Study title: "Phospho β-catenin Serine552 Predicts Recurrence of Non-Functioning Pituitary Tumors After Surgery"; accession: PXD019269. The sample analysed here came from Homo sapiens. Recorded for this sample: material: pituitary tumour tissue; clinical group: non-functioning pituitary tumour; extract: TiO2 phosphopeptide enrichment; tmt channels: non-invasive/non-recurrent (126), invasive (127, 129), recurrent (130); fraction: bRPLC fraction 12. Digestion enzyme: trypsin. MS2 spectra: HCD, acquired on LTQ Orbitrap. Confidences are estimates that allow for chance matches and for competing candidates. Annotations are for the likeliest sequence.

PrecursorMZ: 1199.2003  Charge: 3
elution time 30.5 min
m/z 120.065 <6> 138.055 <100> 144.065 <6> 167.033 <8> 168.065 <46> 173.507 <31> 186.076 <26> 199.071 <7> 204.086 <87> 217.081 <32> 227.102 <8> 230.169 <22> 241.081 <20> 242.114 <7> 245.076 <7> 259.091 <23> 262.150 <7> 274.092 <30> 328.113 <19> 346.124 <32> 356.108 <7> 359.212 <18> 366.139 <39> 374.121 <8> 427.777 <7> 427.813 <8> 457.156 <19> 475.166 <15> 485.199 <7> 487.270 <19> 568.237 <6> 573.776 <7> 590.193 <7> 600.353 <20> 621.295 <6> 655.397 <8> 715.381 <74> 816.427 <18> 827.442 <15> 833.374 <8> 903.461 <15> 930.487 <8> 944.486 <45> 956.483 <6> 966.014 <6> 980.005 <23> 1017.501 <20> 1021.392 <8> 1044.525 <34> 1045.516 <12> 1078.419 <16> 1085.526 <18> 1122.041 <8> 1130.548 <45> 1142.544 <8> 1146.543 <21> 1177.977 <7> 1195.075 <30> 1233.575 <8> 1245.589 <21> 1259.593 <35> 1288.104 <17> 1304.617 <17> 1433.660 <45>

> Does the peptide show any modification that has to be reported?
Yes, list a TMT 6/10/11-plex tag on the N-terminus and a TMT 6/10/11-plex tag on K13.

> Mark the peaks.
* 120.065 = y1 +T
* 1021.392 = y10
* 1078.419 = y11 +G
* 359.212 = b1 +[+229.1629]-E
* 487.270 = b2 +Q
* 600.353 = b3 +L
* 715.381 = b4 +D
* 816.427 = b5 +T
* 903.461 = b6 +S
* 1017.501 = b7 +N
* 1146.543 = b8 +E
* 1233.575 = b9 +S
* 1304.617 = b10 +A
* 1433.660 = b11 +E
* 944.486 = b13++ +PK[+229.1629]
* 980.005 = b14++ +A
* 1044.525 = b15++ +E
* 1130.548 = b17++ +GD
* 1195.075 = b18++ +E
* 1259.593 = b19++ +E
* 1288.104 = b20++ +G
* 217.081 = y2-H2O
* 346.124 = y3-H2O
* 475.166 = y4-H2O
* 1122.041 = b17-NH3++
* 227.102 = internal-EP
* 241.081 = internal-EE-H2O
* 242.114 = internal-GPS
* 245.076 = internal-DE
* 259.091 = internal-EE
* 356.108 = internal-DEE-H2O
* 374.121 = internal-DEE
* 655.397 = internal-AEPK[+229.1629]
* 827.442 = internal-PK[+229.1629]AEGD
* 230.169 = tag ion

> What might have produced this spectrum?
[+229.1629]-EQLDTSNESAEPK[+229.1629]AEGDEEGPSGASEEEDT (firm)